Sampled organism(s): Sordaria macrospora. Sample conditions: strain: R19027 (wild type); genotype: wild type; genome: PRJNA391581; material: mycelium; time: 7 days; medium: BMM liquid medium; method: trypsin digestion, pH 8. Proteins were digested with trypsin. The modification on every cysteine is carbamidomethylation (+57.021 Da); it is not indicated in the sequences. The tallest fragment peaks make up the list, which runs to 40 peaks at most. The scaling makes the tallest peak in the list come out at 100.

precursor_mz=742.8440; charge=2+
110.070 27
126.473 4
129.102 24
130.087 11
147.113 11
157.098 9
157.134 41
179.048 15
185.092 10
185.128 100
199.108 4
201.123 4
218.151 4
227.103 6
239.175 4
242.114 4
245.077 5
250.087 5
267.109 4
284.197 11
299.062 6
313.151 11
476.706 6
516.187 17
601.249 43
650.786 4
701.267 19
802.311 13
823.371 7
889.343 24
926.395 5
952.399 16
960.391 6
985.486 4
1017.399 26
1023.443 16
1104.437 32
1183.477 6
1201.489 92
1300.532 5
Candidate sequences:
1. AIVPSGASTGQHEAC: secure, 99%
Chemical formula: C60H97N19O23S | Monoisotopic mass: 1483.6725 Da | Matched intensity: 79% | Cleavages seen: 11 of 14 | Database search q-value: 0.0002 | Protein match: Enolase (SMACR_00379, A0A8S8ZQ61) | Protein's organism: Sordaria macrospora | Neutral mass: 1483.673 Da | Peptide ends: one end was not made by the enzyme
Peak assignments:
110.070 27 immonium H
126.473 4 ?
129.102 24 ?
130.087 11 ?
147.113 11 ?
157.098 9 int(PS-28)
157.134 41 a2
179.048 15 y1
185.092 10 int(PS)
185.128 100 b2
199.108 4 ?
201.123 4 ?
218.151 4 ?
227.103 6 ?
239.175 4 ?
242.114 4 int(PSG)
245.077 5 ?
250.087 5 y2
267.109 4 int(HE)
284.197 11 b3
299.062 6 ?
313.151 11 int(PSGA)
476.706 6 ?
516.187 17 y4
601.249 43 y12^2+
650.786 4 y13^2+
701.267 19 y6
802.311 13 y7
823.371 7 ?
889.343 24 y8
926.395 5 ?
952.399 16 ?
960.391 6 y9
985.486 4 ?
1017.399 26 y10
1023.443 16 ?
1104.437 32 y11
1183.477 6 y12-18
1201.489 92 y12
1300.532 5 ?